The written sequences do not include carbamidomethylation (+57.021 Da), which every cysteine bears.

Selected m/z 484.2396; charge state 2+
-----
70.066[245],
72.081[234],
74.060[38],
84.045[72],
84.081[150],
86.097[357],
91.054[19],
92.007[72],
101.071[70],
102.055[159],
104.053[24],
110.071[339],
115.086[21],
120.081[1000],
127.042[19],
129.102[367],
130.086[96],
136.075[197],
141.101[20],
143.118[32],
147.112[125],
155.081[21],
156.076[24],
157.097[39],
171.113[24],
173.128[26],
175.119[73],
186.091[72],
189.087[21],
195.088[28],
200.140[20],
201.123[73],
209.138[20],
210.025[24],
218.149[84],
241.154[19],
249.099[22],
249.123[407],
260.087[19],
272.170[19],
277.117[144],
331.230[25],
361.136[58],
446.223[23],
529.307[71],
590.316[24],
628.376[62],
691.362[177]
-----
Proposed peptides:
  FETSGDIAK: very high, 98%
Molecular formula: C42H66N10O16; Error: -1.2 ppm; Matched intensity: 65%; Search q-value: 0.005; From protein: DJ-1/PfpI domain-containing protein (PANT1444_LOCUS17454, A0A7S0NBL2); Position in protein: 89-97; Measured neutral mass: 966.465 Da
Fragment matches: 74.060 [immonium T]; 84.045 [immonium E-H2O]; 84.081 [immonium K-NH3]; 86.097 [immonium L/I]; 102.055 [immonium E]; 120.081 [immonium F]; 129.102 [y1-H2O]; 130.086 [y1-NH3]; 147.112 [y1]; 189.087 [internal TS]; 200.140 [y2-H2O]; 201.123 [y2-NH3]; 218.149 [y2]; 249.123 [a2]; 260.087 [internal SGD]; 277.117 [b2]; 331.230 [y3]; 361.136 [internal TSGD]; 590.316 [y6]; 691.362 [y7]

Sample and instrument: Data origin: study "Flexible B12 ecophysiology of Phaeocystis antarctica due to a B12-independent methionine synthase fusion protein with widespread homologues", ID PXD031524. The sample analysed here came from Phaeocystis antarctica. The protease here was trypsin. Acquisition instrument: Q Exactive.